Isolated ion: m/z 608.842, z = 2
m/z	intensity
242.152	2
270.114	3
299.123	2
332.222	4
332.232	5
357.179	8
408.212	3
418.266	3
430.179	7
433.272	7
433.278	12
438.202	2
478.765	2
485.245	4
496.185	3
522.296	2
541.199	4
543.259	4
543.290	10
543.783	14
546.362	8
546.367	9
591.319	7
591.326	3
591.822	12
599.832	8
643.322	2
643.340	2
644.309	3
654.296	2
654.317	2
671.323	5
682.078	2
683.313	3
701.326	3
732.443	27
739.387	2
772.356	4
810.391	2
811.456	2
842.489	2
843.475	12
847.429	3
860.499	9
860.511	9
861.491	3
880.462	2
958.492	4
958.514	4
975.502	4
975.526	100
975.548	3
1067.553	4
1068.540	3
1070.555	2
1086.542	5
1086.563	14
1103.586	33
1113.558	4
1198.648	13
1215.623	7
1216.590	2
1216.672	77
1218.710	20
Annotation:
* 332.232 = y3+
* 433.278 = y4+
* 546.362 = y5+
* 732.443 = y6+
* 860.499 = y7+
* 975.526 = y8+
* 1103.586 = y9+
* 242.152 = b2+
* 357.179 = b3+
* 671.323 = b5+
* 1070.555 = b9+
* 842.489 = y7-H2O+
* 843.475 = y7-NH3+
* 958.492 = y8-NH3+
* 1086.563 = y9-NH3+
* 543.290 = y9-H2O++
* 543.783 = y9-NH3++
* 654.296 = b5-NH3+
* 643.322 = a5+
* 599.832 = precursor-H2O++
* 1216.672 = precursor+
* 543.259 = internal DQWL
Proposed sequence: LQDQWLTGKK
Match confidence: secure
Other candidates: none
Mods: none | Elemental formula: C55H89N15O16 | Share of listed intensity explained: 66% | Measured neutral mass: 1215.669 Da | Order taken from the database: G8-K9

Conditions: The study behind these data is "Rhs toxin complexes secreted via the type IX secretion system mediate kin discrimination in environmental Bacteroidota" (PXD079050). This one is from Chryseobacterium nematophagum. Sample details: material: culture supernatant (secreted proteins); time: overnight culture; extract: TCA precipitation. Enzyme used for proteolysis: trypsin. Instrument used: timsTOF HT.